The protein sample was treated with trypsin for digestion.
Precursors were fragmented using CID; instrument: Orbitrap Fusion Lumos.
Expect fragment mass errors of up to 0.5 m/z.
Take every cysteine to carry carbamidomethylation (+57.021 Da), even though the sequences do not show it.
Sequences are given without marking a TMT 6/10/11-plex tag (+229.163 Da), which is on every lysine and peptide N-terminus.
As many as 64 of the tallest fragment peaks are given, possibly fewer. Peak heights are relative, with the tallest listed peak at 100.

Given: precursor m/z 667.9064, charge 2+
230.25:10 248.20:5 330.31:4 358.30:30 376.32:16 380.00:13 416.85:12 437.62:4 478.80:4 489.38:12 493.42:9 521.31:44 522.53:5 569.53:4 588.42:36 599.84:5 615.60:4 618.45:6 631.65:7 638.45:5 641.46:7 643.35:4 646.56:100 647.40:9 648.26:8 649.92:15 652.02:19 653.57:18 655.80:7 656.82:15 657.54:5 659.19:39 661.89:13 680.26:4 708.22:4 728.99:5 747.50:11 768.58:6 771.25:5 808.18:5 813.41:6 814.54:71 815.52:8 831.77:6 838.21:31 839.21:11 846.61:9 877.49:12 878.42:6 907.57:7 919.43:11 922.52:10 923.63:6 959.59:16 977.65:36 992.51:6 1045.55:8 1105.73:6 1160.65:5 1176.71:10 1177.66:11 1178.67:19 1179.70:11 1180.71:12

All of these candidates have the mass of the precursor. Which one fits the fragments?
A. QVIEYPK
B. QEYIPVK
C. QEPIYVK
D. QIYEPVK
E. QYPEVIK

Answer: E
Matched b and y ions stand at 6 for A, 6 for B, 6 for C, 5 for D and 11 for E.

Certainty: confident
Labelled peaks:
814.54	y(5)
521.31	b(2)
659.19	prec-H2O^2
588.42	y(3)
977.65	y(6)
358.30	b(1)
376.32	y(1)
959.59	b(6)
489.38	y(2)
747.50	b(4)
846.61	b(5)
493.42	a(2)
815.52	y(5)+i
618.45	b(3)
330.31	a(1)